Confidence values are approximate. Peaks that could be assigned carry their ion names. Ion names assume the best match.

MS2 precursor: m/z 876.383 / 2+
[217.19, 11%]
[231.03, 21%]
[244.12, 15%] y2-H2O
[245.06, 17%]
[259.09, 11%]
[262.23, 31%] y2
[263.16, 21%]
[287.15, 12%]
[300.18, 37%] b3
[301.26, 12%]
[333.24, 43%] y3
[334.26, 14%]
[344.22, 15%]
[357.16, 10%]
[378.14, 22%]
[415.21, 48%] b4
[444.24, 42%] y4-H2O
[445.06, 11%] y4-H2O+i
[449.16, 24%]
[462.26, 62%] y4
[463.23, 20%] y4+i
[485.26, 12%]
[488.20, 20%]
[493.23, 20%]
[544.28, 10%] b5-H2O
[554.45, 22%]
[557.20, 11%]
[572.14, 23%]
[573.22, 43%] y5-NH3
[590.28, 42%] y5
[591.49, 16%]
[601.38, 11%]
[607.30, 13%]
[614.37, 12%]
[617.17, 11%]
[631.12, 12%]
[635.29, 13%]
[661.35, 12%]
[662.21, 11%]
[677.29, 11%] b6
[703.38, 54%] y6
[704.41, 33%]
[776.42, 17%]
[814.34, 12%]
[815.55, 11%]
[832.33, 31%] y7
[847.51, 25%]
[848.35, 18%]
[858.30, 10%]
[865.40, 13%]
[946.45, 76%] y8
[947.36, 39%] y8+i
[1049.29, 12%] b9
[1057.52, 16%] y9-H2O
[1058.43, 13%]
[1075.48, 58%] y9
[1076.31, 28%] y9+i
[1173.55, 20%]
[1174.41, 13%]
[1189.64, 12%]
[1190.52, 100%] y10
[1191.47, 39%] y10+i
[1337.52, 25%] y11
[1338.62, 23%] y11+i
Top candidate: AIDDFDENELQEADK
Reliability: confident
Modifications: none
Monoisotopic mass: 1750.7534 Da
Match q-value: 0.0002
Specificity: one end was not made by the enzyme
Order not fixed by the main ion series: A1-D3, D14-K15

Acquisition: Source species: Arabidopsis thaliana. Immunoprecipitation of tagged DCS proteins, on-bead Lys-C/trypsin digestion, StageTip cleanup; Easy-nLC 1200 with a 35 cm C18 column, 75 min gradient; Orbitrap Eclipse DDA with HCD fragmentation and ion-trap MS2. Experimental condition: genotype: DCS6 overexpression (YFP tag); treatment: immunoprecipitation bait DCS6 (YFP tag). The protein sample was treated with trypsin for digestion. Fragmentation was done with HCD. Expect fragment mass errors of up to 0.5 m/z.